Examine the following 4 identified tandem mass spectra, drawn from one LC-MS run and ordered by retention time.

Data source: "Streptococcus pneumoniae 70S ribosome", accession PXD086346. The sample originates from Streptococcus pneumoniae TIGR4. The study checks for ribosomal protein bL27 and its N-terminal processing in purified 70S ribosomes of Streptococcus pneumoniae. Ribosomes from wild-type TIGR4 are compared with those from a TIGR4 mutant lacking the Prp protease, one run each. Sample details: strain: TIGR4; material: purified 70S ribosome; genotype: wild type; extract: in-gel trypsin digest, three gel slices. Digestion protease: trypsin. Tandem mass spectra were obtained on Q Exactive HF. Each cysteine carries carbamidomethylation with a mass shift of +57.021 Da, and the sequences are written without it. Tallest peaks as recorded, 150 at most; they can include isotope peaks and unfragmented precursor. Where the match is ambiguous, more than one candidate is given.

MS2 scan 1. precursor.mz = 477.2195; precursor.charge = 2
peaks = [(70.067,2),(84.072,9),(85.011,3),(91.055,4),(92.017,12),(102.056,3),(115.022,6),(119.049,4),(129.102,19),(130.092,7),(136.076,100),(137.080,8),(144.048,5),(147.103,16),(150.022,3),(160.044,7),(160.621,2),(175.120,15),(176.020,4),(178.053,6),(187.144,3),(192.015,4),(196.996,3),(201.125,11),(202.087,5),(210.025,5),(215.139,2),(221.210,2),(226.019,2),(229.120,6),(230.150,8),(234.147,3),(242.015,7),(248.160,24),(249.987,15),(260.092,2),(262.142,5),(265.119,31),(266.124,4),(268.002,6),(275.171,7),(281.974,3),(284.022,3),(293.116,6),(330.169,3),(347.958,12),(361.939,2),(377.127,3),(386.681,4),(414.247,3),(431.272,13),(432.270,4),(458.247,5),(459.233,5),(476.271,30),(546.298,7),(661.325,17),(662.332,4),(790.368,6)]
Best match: YEDDQKR (confidence 0.99)
Peak annotations: y1 at 175.120; y3 at 431.272; y4 at 546.298; y5 at 661.325; y6 at 790.368; b2 at 293.116; y3-NH3 at 414.247; y6-H2O 2+ at 386.681; a2 at 265.119; Imm-E at 102.056; Imm-Y at 136.076; Imm-Y M+1 at 137.080; a2 M+1 at 266.124; y5 M+1 at 662.332

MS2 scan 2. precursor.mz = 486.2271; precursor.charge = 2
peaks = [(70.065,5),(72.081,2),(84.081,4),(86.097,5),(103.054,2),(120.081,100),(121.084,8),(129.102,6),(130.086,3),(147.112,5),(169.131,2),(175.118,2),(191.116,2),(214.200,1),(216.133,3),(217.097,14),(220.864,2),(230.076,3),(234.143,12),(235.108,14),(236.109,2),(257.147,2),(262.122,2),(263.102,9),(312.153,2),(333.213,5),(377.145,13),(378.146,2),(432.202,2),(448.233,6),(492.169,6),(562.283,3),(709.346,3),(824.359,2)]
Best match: FDFNDVSK (confidence 0.99)
Peak annotations: y1 at 147.112; y2 at 234.143; y3 at 333.213; y4 at 448.233; y5 at 562.283; y6 at 709.346; b2 at 263.102; y1-H2O at 129.102; y1-NH3 at 130.086; y2-H2O at 216.133; a2 at 235.108; internal ND at 230.076; internal DFN at 377.145; internal DFND at 492.169; Imm-V at 72.081; Imm-K-NH3 at 84.081; Imm-F at 120.081; Imm-F M+1 at 121.084; a2 M+1 at 236.109; internal DFN M+1 at 378.146

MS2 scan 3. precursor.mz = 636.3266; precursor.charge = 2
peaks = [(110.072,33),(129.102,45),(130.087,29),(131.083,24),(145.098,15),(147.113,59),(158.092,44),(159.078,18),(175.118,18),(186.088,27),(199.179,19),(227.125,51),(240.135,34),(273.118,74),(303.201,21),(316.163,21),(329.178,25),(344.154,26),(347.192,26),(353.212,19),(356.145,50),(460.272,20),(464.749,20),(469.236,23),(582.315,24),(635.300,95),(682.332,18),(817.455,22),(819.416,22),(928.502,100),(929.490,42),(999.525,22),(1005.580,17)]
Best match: ASNAPEELLEAK (confidence 0.99)
Peak annotations: y1 at 147.113; y3 at 347.192; y4 at 460.272; y8 at 928.502; y8 2+ at 464.749; y9 at 999.525; b2 at 159.078; b3 at 273.118; b4 at 344.154; y1-H2O at 129.102; y1-NH3 at 130.087; y3-H2O at 329.178; a2 at 131.083; a4 at 316.163; internal NA-CO at 158.092; internal NA at 186.088; internal PEE at 356.145

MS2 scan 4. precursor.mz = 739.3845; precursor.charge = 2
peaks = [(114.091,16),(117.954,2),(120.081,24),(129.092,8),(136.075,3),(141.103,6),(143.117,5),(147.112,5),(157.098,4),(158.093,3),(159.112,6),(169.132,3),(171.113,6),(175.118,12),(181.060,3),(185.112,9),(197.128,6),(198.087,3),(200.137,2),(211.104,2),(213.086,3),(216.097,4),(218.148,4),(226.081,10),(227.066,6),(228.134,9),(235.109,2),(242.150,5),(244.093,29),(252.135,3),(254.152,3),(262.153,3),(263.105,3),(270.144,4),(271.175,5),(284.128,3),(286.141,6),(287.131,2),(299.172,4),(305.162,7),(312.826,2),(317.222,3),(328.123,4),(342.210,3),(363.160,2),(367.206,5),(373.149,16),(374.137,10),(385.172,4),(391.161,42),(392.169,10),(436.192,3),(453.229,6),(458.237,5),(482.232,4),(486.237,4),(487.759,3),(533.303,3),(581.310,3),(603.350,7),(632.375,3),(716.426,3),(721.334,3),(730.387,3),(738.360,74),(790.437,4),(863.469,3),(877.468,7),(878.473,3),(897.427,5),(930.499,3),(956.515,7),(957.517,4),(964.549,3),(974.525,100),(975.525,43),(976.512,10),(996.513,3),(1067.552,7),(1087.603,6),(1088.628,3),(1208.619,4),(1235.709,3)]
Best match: QDFLPSGTVTGISR (confidence 0.99)
Peak annotations: y1 at 175.118; y2 at 262.153; y5 at 533.303; y6 at 632.375; y7 2+ at 367.206; y8 at 790.437; y9 at 877.468; y10 at 974.525; y10 2+ at 487.759; y11 at 1087.603; b2 at 244.093; b3 at 391.161; y1-NH3 at 158.093; y10-H2O at 956.515; b2-H2O at 226.081; b2-NH3 at 227.066; b3-H2O at 373.149; b3-NH3 at 374.137; b4-H2O at 486.237; a2 at 216.097; a3 at 363.160; precursor-H2O 2+ at 730.387; internal GI-CO at 143.117; internal GI at 171.113; Imm-F at 120.081; y9 M+1 at 878.473; y10-H2O M+1 at 957.517; y10 M+1 at 975.525